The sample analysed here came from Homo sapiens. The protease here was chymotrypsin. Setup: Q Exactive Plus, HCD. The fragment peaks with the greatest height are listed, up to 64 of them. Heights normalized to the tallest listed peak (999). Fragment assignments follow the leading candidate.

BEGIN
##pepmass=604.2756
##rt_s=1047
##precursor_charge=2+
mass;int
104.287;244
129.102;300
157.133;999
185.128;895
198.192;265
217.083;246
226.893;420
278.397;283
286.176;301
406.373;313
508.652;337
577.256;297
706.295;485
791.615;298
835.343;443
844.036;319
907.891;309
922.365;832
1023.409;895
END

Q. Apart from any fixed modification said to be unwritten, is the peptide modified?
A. No modification to report.

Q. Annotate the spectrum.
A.
577.256 y5
706.295 y6
835.343 y7
922.365 y8
1023.409 y9
185.128 b2
286.176 b3
157.133 a2
217.083 internal SE

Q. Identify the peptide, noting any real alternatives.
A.
- ALTSEEAERSD: confident, 99%

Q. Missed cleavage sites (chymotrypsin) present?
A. 1; cleavage was missed after L2.

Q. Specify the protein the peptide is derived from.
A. Caveolae-associated protein 2 (CAVIN2, O95810), residues 400 to 410.

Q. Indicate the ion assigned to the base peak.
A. Peak at m/z 157.133, assigned a2: the first 2 residues (AL), charge 1+, minus CO.